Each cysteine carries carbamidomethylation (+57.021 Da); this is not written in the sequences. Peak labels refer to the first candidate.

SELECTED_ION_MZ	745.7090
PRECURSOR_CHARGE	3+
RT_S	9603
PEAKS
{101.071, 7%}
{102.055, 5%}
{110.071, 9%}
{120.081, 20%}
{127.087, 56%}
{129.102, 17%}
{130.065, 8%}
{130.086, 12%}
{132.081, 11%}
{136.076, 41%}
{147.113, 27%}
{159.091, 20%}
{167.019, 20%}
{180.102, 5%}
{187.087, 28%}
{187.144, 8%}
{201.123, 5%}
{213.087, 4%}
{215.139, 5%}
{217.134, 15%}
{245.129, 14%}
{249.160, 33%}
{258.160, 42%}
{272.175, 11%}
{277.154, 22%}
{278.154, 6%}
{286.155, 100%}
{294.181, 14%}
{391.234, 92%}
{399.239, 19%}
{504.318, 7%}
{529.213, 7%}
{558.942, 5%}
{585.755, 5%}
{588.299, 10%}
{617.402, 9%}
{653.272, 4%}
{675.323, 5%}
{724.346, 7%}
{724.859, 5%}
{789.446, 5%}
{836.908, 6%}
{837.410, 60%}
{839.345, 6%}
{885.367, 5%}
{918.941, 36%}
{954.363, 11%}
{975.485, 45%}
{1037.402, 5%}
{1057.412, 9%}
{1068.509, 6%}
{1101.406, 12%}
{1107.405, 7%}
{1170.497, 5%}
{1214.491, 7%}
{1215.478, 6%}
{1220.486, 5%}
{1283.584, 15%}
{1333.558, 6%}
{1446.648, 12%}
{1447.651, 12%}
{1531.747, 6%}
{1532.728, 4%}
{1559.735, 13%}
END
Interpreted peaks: 102.06 immonium E, 120.08 immonium F, 129.10 y1-H2O, 130.09 y1-NH3, 136.08 immonium Y, 147.11 y1, 159.09 immonium W, 217.13 internal PF-CO, 245.13 internal PF, 258.16 a2, 277.15 y2-NH3, 286.16 b2, 294.18 y2, 391.23 y3, 399.24 b3, 504.32 y4, 617.40 y5, 789.45 y7, 837.41 y15++, 918.94 y16++, 975.49 y17++, 1559.74 y14-NH3
Peptide call: VWIYPEGTRNDN(deam)GDLLPFK
How sure: probable, 85%
Other possibilities: VWIYPEGTRN(deam)DNGDLLPFK (unlikely, 15%)
Modified residues: deamidation on N12
Elemental formula: C103H151N25O31
Monoisotopic mass: 2234.1008 Da
Organism: Homo sapiens

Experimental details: The origin of the sample is Homo sapiens. The sample: method: Q Exactive, LC-MS/MS. The digesting enzyme was trypsin. The fragments were produced by HCD.